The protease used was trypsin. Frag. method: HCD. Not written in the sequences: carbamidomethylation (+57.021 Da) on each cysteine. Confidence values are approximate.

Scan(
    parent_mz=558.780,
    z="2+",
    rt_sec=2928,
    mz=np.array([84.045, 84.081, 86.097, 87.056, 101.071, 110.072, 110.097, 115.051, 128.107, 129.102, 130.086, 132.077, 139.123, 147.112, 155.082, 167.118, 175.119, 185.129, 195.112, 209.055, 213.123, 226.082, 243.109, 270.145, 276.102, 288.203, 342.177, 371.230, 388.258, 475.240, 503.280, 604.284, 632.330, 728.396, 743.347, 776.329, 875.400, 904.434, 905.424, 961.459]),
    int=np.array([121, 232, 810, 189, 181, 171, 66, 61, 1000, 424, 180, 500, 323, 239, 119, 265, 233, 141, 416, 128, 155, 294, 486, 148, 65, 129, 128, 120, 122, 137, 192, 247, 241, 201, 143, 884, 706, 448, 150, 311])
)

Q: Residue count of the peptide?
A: Peptide length = 10 residues.

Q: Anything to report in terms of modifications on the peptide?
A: Yes, it bears acetylation on the N-terminus.

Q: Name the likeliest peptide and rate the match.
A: {"[+42.0106]-LGGSQEDQIK": 0.99}

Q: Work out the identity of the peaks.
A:
| m/z | ion |
|---|---|
| 147.11 | y1 |
| 388.26 | y3 |
| 503.28 | y4 |
| 632.33 | y5 |
| 904.43 | y8 |
| 961.46 | y9 |
| 213.12 | b2 |
| 270.15 | b3 |
| 129.10 | y1-18 |
| 130.09 | y1-17 |
| 371.23 | y3-17 |
| 743.35 | y6-17 |
| 195.11 | b2-18 |
| 128.11 | a1 |
| 185.13 | a2 |
| 87.06 | int GG-28 |
| 115.05 | int GG |
| 84.05 | immonium E-18 |
| 84.08 | immonium K-17 |
| 86.10 | immonium L/I |
| 101.07 | immonium Q |

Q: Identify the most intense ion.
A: m/z 128.107 = a1; the first residue (L), charge 1+, minus CO.

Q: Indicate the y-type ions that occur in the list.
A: y1, y3, y4, y5, y8 and y9.

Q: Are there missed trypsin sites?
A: Count: 0.

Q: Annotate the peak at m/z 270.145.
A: The ion b3 accounts for m/z 270.145: the first 3 residues (LGG), charge 1+.